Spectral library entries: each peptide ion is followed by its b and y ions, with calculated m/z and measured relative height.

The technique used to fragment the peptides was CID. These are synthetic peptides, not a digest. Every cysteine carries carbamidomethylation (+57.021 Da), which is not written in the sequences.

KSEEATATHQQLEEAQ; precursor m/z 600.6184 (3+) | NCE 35
173.092 : 1 = b(3)^2,
216.134 : 1 = b(2),
218.114 : 1 = y(2),
273.132 : 1 = b(5)^2,
345.177 : 1 = b(3),
347.156 : 1 = y(3),
359.174 : 1 = b(7)^2,
409.698 : 1 = b(8)^2,
474.219 : 1 = b(4),
476.199 : 1 = y(4),
478.228 : 1 = b(9)^2,
491.733 : 1 = y(8)^2,
542.257 : 1 = y(9)^2,
545.257 : 1 = b(5),
577.775 : 2 = y(10)^2,
589.283 : 24 = y(5),
606.286 : 3 = b(11)^2,
628.299 : 1 = y(11)^2,
646.304 : 1 = b(6),
662.828 : 9 = b(12)^2,
663.818 : 9 = y(12)^2,
717.341 : 1 = y(6),
727.350 : 36 = b(13)^2,
728.339 : 10 = y(13)^2,
791.871 : 70 = b(14)^2,
792.860 : 21 = y(14)^2,
818.389 : 10 = b(8),
827.389 : 100 = b(15)^2,
836.376 : 4 = y(15)^2,
845.400 : 1 = y(7),
955.448 : 1 = b(9),
982.459 : 1 = y(8),
1083.506 : 1 = y(9),
1154.544 : 1 = y(10),
1211.565 : 1 = b(11),
1326.628 : 1 = y(12)

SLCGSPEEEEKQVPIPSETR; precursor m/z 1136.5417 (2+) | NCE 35
361.154 : 1 = b(3),
405.209 : 1 = y(3),
418.175 : 1 = b(4),
492.241 : 1 = y(4),
505.208 : 1 = b(5),
577.830 : 1 = y(10)^2,
589.294 : 33 = y(5),
602.260 : 1 = b(6),
642.351 : 1 = y(11)^2,
702.378 : 3 = y(6),
706.873 : 1 = y(12)^2,
731.303 : 1 = b(7),
737.330 : 1 = b(13)^2,
771.394 : 1 = y(13)^2,
785.856 : 1 = b(14)^2,
799.431 : 100 = y(7),
842.398 : 2 = b(15)^2,
860.345 : 2 = b(8),
884.442 : 12 = y(15)^2,
898.499 : 26 = y(8),
927.958 : 3 = y(16)^2,
934.441 : 1 = b(17)^2,
956.468 : 7 = y(17)^2,
989.388 : 3 = b(9),
1026.558 : 17 = y(9),
1036.484 : 14 = y(18)^2,
1049.486 : 1 = b(19)^2,
1118.431 : 16 = b(10),
1154.653 : 11 = y(10),
1246.526 : 4 = b(11),
1283.695 : 11 = y(11),
1374.584 : 13 = b(12),
1412.738 : 7 = y(12),
1473.653 : 47 = b(13),
1541.781 : 6 = y(13),
1570.705 : 1 = b(14),
1670.823 : 1 = y(14),
1683.789 : 20 = b(15),
1767.876 : 10 = y(15),
1780.842 : 1 = b(16),
1854.908 : 1 = y(16),
1867.874 : 1 = b(17),
1911.929 : 2 = y(17),
1996.917 : 3 = b(18)

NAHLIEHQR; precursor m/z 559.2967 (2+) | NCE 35
275.161 : 2 = b(5)^2,
323.146 : 17 = b(3),
398.227 : 6 = y(6)^2,
408.212 : 2 = b(7)^2,
436.230 : 25 = b(4),
440.236 : 16 = y(3),
466.757 : 100 = y(7)^2,
502.275 : 19 = y(8)^2,
549.314 : 95 = b(5),
569.279 : 19 = y(4),
678.357 : 7 = b(6),
682.363 : 51 = y(5),
795.447 : 36 = y(6),
815.416 : 5 = b(7),
932.506 : 6 = y(7),
943.474 : 1 = b(8)